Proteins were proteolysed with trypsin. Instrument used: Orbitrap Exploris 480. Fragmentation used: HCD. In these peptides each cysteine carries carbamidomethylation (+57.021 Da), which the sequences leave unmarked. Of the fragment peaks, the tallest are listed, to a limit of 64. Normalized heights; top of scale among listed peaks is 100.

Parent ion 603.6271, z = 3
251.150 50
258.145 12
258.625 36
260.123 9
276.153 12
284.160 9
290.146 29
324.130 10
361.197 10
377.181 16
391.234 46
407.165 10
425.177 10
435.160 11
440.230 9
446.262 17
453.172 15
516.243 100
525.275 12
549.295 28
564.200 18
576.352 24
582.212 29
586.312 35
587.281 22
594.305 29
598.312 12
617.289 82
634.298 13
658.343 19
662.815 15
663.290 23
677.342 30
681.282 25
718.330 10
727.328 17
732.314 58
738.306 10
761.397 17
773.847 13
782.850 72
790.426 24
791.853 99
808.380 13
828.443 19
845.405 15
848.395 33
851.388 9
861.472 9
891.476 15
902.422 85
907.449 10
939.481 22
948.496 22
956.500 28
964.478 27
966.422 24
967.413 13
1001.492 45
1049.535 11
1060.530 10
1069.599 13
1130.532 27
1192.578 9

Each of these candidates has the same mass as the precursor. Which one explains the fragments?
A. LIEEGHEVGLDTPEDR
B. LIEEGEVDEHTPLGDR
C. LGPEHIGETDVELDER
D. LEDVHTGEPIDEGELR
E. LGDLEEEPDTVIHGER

A, LIEEGHEVGLDTPEDR. Matched fragment ions of the b and y series: 18 for A, 7 for B, 1 for C, 2 for D and 1 for E.

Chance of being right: 99%
Assignments: 258.625 (y4 2+), 290.146 (y2), 324.130 (int. EGH), 453.172 (int. EEGH), 516.243 (y4), 617.289 (y5), 634.298 (y11 2+), 662.815 (y12 2+), 718.330 (y13-H2O 2+), 727.328 (y13 2+), 732.314 (y6), 782.850 (y14-H2O 2+), 791.853 (y14 2+), 808.380 (b7), 845.405 (y7), 848.395 (y15 2+), 902.422 (y8), 907.449 (b8), 964.478 (b9), 1001.492 (y9), 1130.532 (y10), 1192.578 (b11)
Likely co-fragmented peptide: HLQGLPDVAEK [z=2] - 251.150 (b2), 276.153 (y2), 446.262 (y4), 658.343 (y6), 761.397 (b7), 828.443 (y8), 956.500 (y9)